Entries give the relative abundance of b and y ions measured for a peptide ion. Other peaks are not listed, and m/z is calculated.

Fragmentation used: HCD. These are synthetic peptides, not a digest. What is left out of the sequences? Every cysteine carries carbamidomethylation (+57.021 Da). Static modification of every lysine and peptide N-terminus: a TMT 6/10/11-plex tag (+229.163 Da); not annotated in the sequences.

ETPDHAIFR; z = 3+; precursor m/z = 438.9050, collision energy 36
175.119	26	y1
322.187	27	y2
359.213	28	b1
405.203	17	b5²⁺
428.227	3	y7²⁺
435.271	37	y3
440.722	4	b6²⁺
460.260	52	b2
506.309	77	y4
557.313	1	b3
643.367	19	y5
672.340	100	b4
758.394	7	y6
855.447	4	y7

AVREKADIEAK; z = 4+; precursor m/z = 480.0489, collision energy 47
278.692	15	b3²⁺
301.207	46	b1
376.276	100	y1
400.276	38	b2
410.252	86	b7³⁺
447.313	94	y2
490.961	11	b9³⁺
576.355	48	y3
614.874	37	b7²⁺
685.419	18	b4
689.440	40	y4
735.938	8	b9²⁺
804.466	12	y5

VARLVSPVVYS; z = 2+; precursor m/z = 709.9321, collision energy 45
106.050	9	y1
269.113	68	y2
329.239	77	b1
384.768	37	b5²⁺
400.276	45	b2
428.284	98	b6²⁺
476.811	100	b7²⁺
526.345	89	b8²⁺
556.377	43	b3
575.879	9	b9²⁺
669.461	16	b4
768.529	16	b5
855.561	23	b6
952.614	16	b7
1051.682	29	b8

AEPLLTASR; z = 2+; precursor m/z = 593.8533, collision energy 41
175.119	65	y1
262.151	10	y2
301.207	54	b1
333.188	11	y3
430.250	95	b2
434.236	13	y4
527.303	35	b3
547.320	11	y5
640.387	100	b4
660.404	5	y6
753.471	35	b5
757.457	88	y7
854.518	11	b6
886.499	12	y8
925.556	5	b7

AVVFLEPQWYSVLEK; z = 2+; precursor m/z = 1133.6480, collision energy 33
301.207	45	b1
376.276	34	y1
400.276	71	b2
499.344	81	b3
505.318	24	y2
618.402	49	y3
646.413	82	b4
717.471	12	y4
759.497	60	b5
804.503	28	y5
888.539	100	b6
967.566	24	y6
1113.651	11	b8
1153.646	18	y7
1281.704	4	y8
1378.757	82	y9
1507.799	14	y10
1620.883	9	y11
1767.952	11	y12
1867.020	3	y13